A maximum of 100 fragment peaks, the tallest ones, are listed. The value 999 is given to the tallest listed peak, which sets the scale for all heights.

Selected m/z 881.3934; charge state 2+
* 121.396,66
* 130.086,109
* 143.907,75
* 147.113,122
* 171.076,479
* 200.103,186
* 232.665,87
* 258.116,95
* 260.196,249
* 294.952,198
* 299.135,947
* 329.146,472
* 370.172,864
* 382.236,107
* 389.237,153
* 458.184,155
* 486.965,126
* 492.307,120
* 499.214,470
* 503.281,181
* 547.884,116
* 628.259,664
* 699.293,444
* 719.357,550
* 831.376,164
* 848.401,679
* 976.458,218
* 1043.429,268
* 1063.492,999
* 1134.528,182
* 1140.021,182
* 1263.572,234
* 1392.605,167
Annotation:
m/z 147.113: y1 +K
m/z 260.196: y2 +L
m/z 389.237: y3 +E
m/z 503.281: y4 +N
m/z 719.357: y6 +SE
m/z 848.401: y7 +E
m/z 976.458: y8 +Q
m/z 1063.492: y9 +S
m/z 1134.528: y10 +A
m/z 1263.572: y11 +E
m/z 1392.605: y12 +E
m/z 171.076: b1 +[+42.0106]-Q
m/z 299.135: b2 +Q
m/z 370.172: b3 +A
m/z 499.214: b4 +E
m/z 628.259: b5 +E
m/z 699.293: b6 +A
m/z 1043.429: b9 +SQE
m/z 130.086: y1-NH3
m/z 831.376: y7-NH3
m/z 200.103: internal QA
m/z 329.146: internal QAE
m/z 458.184: internal QAEE
Best hit: [+42.0106]-QQAEEASQESENELK
Estimated confidence: 99%
Alternatives: none close
Modifications: acetylation on the N-terminus | Calculated monoisotopic mass: 1760.7701 Da | Mass error: +1.2 ppm | Backbone bonds with an ion: 13 of 14 | Protein: Oxidized low-density lipoprotein receptor 1 (OLR1, P78380) | Organism: Homo sapiens | Observed mass: 1760.772 Da | Order taken from the database: S10-E11

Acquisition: Organism of origin: Homo sapiens. Peptides were produced with trypsin as the protease. Method used for fragmentation: HCD.